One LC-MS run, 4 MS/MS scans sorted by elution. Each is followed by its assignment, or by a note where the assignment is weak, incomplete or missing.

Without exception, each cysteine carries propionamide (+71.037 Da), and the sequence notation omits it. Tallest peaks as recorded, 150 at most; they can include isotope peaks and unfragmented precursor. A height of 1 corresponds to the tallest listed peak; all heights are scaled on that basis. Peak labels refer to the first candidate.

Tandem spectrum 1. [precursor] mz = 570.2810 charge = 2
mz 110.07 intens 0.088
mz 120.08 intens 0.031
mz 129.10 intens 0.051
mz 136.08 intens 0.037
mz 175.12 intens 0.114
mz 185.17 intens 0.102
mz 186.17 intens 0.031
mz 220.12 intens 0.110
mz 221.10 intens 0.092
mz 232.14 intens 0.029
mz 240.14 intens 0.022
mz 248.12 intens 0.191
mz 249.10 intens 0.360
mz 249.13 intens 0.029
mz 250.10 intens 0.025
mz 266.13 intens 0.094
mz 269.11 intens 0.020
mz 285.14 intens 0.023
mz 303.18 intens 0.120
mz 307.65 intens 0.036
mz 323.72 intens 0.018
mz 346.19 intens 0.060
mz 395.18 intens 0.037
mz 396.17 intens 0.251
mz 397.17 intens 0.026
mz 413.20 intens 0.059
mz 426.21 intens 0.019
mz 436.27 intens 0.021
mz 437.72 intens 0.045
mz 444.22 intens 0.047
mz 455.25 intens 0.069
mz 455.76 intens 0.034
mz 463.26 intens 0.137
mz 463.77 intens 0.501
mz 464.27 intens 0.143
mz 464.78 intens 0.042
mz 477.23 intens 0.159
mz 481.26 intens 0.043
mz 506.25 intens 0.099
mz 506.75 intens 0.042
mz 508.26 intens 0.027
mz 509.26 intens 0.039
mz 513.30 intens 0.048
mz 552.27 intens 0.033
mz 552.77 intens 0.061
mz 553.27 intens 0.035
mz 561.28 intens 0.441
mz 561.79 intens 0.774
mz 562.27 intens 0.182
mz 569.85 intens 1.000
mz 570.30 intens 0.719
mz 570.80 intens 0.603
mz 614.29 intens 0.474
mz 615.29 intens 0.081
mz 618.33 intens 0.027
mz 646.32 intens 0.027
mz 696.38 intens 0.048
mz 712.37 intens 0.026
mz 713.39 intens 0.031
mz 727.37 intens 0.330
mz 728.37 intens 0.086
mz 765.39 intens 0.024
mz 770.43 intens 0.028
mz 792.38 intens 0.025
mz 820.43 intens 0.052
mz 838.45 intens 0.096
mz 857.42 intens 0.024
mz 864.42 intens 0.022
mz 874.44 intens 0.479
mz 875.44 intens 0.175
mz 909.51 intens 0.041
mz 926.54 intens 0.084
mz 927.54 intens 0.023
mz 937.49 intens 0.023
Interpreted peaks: imm H (110.07), imm F (120.08), y1 (175.12), y2 (232.14), b2-H2O (248.12), b2-NH3 (249.10), b2-NH3 M+1 (250.10), b2 (266.13), internal-HM (269.11), internal-HF (285.14), y5²⁺ (307.65), y3 (346.19), b3-H2O (395.18), b3-NH3 (396.17), b3-NH3 M+1 (397.17), b3 (413.20), y7²⁺ (437.72), y4 (477.23), y8²⁺ (506.25), y8²⁺ M+1 (506.75), b4-H2O (508.26), b4-NH3 (509.26), precursor-H2O²⁺ (561.28), y5 (614.29), y5 M+1 (615.29), y6 (727.37), y6 M+1 (728.37), y7-NH3 (857.42), y7 (874.44), y7 M+1 (875.44)
Possible peptides:
1. QHFIHMNGR, 99%
Formula: C49H74N18O12S
Monoisotopic mass: 1138.5454 Da
Precursor mass error: +1.8 ppm
Share of listed intensity explained: 41%
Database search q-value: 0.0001

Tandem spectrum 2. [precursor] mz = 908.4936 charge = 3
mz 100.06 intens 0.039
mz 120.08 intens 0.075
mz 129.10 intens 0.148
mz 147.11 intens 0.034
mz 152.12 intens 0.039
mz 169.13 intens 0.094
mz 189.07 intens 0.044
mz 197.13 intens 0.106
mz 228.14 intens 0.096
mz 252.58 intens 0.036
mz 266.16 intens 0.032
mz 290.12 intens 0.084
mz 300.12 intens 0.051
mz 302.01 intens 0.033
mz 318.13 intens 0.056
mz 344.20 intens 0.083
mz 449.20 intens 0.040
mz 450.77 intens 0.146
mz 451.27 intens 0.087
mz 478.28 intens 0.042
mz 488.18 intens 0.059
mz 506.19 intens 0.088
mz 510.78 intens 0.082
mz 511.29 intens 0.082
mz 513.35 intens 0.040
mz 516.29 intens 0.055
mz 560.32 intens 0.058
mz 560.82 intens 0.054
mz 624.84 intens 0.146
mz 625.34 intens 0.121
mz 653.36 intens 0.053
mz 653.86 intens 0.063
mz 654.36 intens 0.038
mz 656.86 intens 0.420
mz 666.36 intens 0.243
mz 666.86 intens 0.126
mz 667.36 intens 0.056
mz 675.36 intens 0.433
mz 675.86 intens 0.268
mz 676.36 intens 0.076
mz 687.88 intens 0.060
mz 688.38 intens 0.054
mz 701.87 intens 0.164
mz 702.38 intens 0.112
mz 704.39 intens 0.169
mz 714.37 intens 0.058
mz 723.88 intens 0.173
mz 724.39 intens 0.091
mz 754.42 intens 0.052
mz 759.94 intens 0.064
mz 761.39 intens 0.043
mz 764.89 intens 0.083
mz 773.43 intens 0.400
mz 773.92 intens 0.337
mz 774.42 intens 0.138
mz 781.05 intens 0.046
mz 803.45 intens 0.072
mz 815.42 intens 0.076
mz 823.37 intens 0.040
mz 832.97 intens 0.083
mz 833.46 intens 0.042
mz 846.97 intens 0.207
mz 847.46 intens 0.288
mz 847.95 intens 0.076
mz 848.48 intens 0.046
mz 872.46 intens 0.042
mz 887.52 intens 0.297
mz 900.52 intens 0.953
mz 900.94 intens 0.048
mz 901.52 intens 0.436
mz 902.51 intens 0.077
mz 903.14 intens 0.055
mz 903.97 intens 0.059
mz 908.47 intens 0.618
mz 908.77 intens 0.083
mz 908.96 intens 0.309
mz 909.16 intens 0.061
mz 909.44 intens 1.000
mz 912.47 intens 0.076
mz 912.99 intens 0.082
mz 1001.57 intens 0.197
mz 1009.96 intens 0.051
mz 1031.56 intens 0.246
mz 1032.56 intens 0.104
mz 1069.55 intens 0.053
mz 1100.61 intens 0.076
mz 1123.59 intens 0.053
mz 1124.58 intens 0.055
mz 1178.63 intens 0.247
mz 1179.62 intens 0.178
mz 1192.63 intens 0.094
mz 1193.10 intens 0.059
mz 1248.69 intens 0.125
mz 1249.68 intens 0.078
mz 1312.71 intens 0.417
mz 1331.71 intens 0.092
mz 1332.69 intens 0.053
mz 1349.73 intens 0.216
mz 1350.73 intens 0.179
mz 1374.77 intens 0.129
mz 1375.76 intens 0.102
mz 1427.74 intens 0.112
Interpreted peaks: imm F (120.08), y1-H2O (129.10), y1 (147.11), internal-PV-CO (169.13), internal-PV (197.13), b3 (228.14), y7-NH3²⁺ (344.20), y9²⁺ (450.77), internal-VLHT (451.27), b5 (478.28), b10²⁺ (510.78), y10²⁺ (516.29), b11²⁺ (560.32), b12²⁺ (624.84), b13-H2O²⁺ (666.36), b13-H2O²⁺ M+1 (666.86), b13-H2O²⁺ M+2 (667.36), b13²⁺ (675.36), b13²⁺ M+1 (675.86), y13²⁺ (687.88), y13²⁺ M+1 (688.38), y7 (704.39), b14²⁺ (723.88), b15²⁺ (773.43), b15²⁺ M+1 (773.92), b15²⁺ M+2 (774.42), y8 (803.45), b16²⁺ (846.97), b16²⁺ M+1 (847.46), b9-H2O (887.52), y9 (900.52), y9 M+1 (901.52), precursor-H2O³⁺ (902.51), b17-NH3²⁺ (903.97), b17²⁺ (912.47), y10 (1031.56), y10 M+1 (1032.56), y21²⁺ (1123.59), y11 (1178.63), b12 (1248.69), b12 M+1 (1249.68), b13-H2O (1331.71), b13-NH3 (1332.69), b13 (1349.73), b13 M+1 (1350.73), y13 (1374.77)
Possible peptides:
1. AGVLHTLRGDVETPVFMPVGTQATVK, 99%
Formula: C121H199N33O36S
Monoisotopic mass: 2722.4476 Da
Precursor mass error: +4.2 ppm
Share of listed intensity explained: 55%
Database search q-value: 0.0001

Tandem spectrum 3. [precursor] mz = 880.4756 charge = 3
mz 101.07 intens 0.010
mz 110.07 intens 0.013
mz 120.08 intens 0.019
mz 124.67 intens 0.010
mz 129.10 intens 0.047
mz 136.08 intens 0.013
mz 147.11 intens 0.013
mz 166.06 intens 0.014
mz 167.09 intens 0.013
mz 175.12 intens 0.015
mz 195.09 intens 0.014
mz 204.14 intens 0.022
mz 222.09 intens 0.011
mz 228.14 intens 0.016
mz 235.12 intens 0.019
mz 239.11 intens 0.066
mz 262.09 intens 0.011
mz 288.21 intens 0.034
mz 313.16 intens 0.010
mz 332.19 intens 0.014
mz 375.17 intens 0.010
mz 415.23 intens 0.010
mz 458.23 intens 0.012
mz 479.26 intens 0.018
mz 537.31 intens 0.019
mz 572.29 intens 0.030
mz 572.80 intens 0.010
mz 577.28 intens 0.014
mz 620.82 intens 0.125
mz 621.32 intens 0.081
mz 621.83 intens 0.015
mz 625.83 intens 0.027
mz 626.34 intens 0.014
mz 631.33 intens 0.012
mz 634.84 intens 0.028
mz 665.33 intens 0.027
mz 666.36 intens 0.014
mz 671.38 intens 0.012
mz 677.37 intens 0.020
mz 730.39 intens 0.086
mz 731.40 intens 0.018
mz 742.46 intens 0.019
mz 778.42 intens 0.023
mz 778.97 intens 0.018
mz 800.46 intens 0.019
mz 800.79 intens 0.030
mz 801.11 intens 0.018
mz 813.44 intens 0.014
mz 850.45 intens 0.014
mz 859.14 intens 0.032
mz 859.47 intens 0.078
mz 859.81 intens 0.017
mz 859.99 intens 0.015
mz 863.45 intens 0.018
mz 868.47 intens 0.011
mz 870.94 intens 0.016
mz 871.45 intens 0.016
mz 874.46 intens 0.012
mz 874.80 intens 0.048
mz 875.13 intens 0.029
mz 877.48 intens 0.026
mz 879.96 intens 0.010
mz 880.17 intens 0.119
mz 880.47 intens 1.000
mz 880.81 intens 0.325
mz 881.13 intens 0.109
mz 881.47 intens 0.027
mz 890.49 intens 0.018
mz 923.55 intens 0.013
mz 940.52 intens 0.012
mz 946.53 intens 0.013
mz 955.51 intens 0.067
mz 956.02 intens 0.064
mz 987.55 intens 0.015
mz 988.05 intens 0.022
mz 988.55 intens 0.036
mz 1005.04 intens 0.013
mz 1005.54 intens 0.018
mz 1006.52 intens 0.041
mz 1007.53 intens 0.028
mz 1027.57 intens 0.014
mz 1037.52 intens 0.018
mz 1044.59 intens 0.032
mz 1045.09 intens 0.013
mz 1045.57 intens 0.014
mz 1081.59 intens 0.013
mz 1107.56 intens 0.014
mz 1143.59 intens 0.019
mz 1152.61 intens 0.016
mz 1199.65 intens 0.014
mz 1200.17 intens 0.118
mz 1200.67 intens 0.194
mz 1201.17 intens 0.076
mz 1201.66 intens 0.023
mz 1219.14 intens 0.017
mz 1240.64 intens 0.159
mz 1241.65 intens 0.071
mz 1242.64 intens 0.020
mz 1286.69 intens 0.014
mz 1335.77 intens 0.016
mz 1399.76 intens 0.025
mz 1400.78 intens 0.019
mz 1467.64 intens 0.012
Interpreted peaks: imm Q (101.07), imm H (110.07), imm F (120.08), y1-H2O (129.10), y1 (147.11), y2 (204.14), internal-QV (228.14), internal-PH (235.12), internal-NM(ox) (262.09), y4 (332.19), internal-NM(ox)I (375.17), y5 (479.26), y11²⁺ (572.29), y12²⁺ (620.82), y12²⁺ M+1 (621.32), b5 (631.33), b12-H2O²⁺ (634.84), y7 (665.33), y13²⁺ (677.37), b6 (730.39), b6 M+1 (731.40), y8 (778.42), y17²⁺ (850.45), precursor-CH4SO³⁺ (859.14), y9-H2O (859.47), precursor-H2O³⁺ (874.46), precursor-NH3³⁺ (874.80), precursor-NH3³⁺ M+1 (875.13), y9 (877.48), precursor³⁺ (880.47), precursor³⁺ M+1 (880.81), b8 (940.52), y19²⁺ (955.51), b18²⁺ (988.05), b18²⁺ M+1 (988.55), y20²⁺ (1005.04), y20²⁺ M+1 (1005.54), y10 (1006.52), y10 M+1 (1007.53), b9 (1027.57), y11 (1143.59), y12 (1240.64), y12 M+1 (1241.65), y12 M+2 (1242.64), b12 (1286.69), b13-CH4SO (1335.77), b13 (1399.76)
Possible peptides:
1. KNM(ox)IQVPLSGTTIPHEVIGEFGAGK, 99%
Formula: C117H191N31O36S
Monoisotopic mass: 2638.3789 Da
Precursor mass error: +9.9 ppm
Share of listed intensity explained: 65%
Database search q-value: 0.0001

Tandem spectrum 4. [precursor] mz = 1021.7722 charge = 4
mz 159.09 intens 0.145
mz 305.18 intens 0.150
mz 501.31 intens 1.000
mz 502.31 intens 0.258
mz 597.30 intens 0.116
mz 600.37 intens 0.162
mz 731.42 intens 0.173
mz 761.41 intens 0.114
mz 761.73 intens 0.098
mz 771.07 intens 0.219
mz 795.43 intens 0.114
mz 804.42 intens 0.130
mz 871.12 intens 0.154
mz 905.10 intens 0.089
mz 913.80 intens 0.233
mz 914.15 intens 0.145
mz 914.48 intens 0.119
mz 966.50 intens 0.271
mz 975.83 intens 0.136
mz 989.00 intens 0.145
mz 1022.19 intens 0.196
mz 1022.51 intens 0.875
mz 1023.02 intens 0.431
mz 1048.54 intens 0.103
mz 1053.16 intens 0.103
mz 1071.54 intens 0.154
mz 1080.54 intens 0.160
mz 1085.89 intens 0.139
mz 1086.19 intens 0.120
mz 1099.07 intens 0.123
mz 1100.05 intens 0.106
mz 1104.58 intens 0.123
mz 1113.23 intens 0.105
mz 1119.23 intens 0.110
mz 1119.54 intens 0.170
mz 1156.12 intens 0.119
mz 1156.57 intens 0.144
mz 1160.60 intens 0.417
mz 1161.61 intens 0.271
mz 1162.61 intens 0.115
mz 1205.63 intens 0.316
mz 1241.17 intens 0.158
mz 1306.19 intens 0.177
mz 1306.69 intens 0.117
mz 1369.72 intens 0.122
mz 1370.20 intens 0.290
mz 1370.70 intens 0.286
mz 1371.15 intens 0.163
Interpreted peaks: imm W (159.09), y3 (305.18), y5 (501.31), y5 M+1 (502.31), b5 (597.30), y6 (600.37), y7 (731.42), b17²⁺ (989.00), b19²⁺ (1099.07), y12 (1160.60), y12 M+1 (1161.61), y12 M+2 (1162.61), b24²⁺ (1369.72)
Possible peptides:
1. IDRPDANPDRVKQQLTEYGLVAEEWGGDTVMVPVSAK, 60%

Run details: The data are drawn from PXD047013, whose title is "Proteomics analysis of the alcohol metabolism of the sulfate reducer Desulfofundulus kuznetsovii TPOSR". Origin (species): Desulfofundulus sp. TPOSR. Sample details: strain: TPOSR (DSM 110707); genome: GCF_011393055.1; material: cells; treatment: lactate (20 mM) as electron donor; time: mid-exponential phase. enzyme=trypsin. The measurements used Orbitrap Exploris 480 as the mass spectrometer and HCD for fragmentation.